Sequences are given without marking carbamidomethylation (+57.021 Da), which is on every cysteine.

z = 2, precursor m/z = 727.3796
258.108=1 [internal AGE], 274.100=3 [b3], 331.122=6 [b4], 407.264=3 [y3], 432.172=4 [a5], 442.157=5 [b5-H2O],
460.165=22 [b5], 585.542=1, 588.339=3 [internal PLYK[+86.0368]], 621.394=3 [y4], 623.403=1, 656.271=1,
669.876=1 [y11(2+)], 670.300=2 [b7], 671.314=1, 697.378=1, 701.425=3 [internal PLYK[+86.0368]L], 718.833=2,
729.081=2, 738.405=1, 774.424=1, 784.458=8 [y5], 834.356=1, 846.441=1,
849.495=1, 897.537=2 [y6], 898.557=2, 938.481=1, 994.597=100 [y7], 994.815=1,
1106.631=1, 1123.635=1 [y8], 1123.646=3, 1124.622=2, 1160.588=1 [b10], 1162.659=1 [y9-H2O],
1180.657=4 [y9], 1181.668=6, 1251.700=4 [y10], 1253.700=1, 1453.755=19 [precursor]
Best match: DSAGEPLYK[+86.0368]LFK
Match confidence: 90%
PTMs: hydroxyisobutyrylation on K9; Formula: C68H104N14O21; Intensity explained: 86%; Bond coverage: 10 of 11; Taxon: Mus musculus; Residues the ladder does not order: F11-K12

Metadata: Origin (species): Mus musculus. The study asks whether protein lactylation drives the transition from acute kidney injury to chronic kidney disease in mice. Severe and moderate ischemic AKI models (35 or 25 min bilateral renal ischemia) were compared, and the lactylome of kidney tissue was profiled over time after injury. Sample details: material: kidney. Enzyme: trypsin. Instrument used: timsTOF Pro. Peaks come from MaxQuant's processed lists, in which most multiply charged fragments are given as 1+.